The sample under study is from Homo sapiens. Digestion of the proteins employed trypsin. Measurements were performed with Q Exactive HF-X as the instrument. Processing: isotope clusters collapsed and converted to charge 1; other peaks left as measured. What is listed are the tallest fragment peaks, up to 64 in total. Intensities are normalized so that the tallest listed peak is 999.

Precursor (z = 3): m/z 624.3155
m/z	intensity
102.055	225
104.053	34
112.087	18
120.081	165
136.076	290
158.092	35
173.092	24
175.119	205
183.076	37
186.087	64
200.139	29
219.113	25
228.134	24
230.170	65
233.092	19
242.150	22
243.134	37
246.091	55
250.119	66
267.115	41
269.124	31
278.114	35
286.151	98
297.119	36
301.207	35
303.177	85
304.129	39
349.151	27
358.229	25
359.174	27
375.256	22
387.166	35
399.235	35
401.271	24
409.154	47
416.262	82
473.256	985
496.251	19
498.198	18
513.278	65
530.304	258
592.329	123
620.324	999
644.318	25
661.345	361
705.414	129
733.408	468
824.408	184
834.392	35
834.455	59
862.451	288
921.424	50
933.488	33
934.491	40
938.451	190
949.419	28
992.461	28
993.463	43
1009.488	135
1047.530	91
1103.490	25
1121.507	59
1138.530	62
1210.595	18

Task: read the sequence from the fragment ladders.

With m/z 624.3155 and charge 3+, the precursor has a neutral mass of 1869.925 Da.

y series, read from the C-terminus, beginning at water plus a proton (19.018):
y1 175.119: +156.101 = R
y2 303.177: +128.058 = Q
y3 416.262: +113.085 = L/I
y4 530.304: +114.042 = N
y5 661.345: +131.041 = M
y6 824.408: +163.063 = Y
y7 938.451: +114.043 = N
y8 1009.488: +71.037 = A
y9 1138.530: +129.042 = E
MH+ minus the last y ion: 732.40 = an unassigned stretch

The b ions, taken from the N-terminus, build up from a proton (1.007):
b1 301.207: +300.200 = A with the terminal +229.16
b2 358.229: +57.022 = G
b3 473.256: +115.027 = D
b4 620.324: +147.068 = F
b5 733.408: +113.084 = L/I
b6 862.451: +129.043 = E
b7 933.488: +71.037 = A
b8 1047.530: +114.042 = N
b9 1210.595: +163.065 = Y

[TMT6plex]-AGDFLEANYMNLQR matches; calculated mass 1869.925 Da. Caveat: nothing in these steps tells L from I.

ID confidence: high
Fragment annotation:
- y1, 175.119
- y2, 303.177
- y3, 416.262
- y4, 530.304
- y5, 661.345
- y6, 824.408
- y7, 938.451
- y8, 1009.488
- y9, 1138.530
- b1, 301.207
- b2, 358.229
- b3, 473.256
- b4, 620.324
- b5, 733.408
- b6, 862.451
- b7, 933.488
- b8, 1047.530
- b9, 1210.595
- y1-NH3, 158.092
- y2-NH3, 286.151
- y3-NH3, 399.235
- y4-NH3, 513.278
- y5-NH3, 644.318
- y7-NH3, 921.424
- y8-NH3, 992.461
- y9-NH3, 1121.507
- a4, 592.329
- a5, 705.414
- a6, 834.455
- internal-AN, 186.087
- internal-NL-CO, 200.139
- internal-NL, 228.134
- internal-LQ, 242.150
- internal-LE, 243.134
- internal-MN, 246.091
- internal-NY-CO, 250.119
- internal-NY, 278.114
- internal-ANY, 349.151
- internal-MNL, 359.174
- internal-NYM, 409.154
- immonium E, 102.055
- immonium M, 104.053
- immonium R-NH3, 112.087
- immonium F, 120.081
- immonium Y, 136.076
- cleaved tag, 230.170